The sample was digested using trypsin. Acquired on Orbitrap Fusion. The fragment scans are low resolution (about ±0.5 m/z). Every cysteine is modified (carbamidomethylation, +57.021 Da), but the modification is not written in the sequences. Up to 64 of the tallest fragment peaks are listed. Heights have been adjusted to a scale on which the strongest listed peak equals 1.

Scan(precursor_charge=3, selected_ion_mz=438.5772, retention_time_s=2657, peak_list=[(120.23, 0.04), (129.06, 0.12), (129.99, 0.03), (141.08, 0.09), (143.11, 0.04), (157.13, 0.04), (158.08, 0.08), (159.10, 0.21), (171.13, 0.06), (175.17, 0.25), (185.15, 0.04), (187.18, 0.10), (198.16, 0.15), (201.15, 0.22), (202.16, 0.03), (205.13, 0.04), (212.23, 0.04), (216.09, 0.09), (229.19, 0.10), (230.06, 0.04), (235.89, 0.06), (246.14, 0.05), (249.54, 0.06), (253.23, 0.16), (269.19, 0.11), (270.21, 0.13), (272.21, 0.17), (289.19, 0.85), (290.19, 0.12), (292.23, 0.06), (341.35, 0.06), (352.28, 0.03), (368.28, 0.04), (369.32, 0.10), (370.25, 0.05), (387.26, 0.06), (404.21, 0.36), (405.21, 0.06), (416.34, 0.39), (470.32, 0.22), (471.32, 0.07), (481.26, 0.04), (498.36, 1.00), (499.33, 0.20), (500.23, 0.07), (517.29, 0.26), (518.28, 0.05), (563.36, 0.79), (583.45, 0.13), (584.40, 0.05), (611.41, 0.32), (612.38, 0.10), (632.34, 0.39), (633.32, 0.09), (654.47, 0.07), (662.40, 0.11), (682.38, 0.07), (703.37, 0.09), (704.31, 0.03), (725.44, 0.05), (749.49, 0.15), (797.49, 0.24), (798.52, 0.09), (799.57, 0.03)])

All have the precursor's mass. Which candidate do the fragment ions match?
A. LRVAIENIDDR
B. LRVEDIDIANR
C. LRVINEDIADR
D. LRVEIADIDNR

The answer is D. Compare the matched b and y ions: 10 for A, 7 for B, 7 for C and 17 for D.

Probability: 0.99
Peak assignments: y1-H2O (157.13) | y1-NH3 (158.08) | y1 (175.17) | b3(2+) (185.15) | b2-NH3 (253.23) | b2 (270.21) | y2-NH3 (272.21) | y2 (289.19) | a3 (341.35) | b3 (369.32) | y3 (404.21) | y3 isotope (405.21) | a4 (470.32) | b4-NH3 (481.26) | b4 (498.36) | y4 (517.29) | y4 isotope (518.28) | b5 (611.41) | b5 isotope (612.38) | y5 (632.34) | y5 isotope (633.32) | b6 (682.38) | y6 (703.37) | y6 isotope (704.31) | b7 (797.49) | b7 isotope (798.52)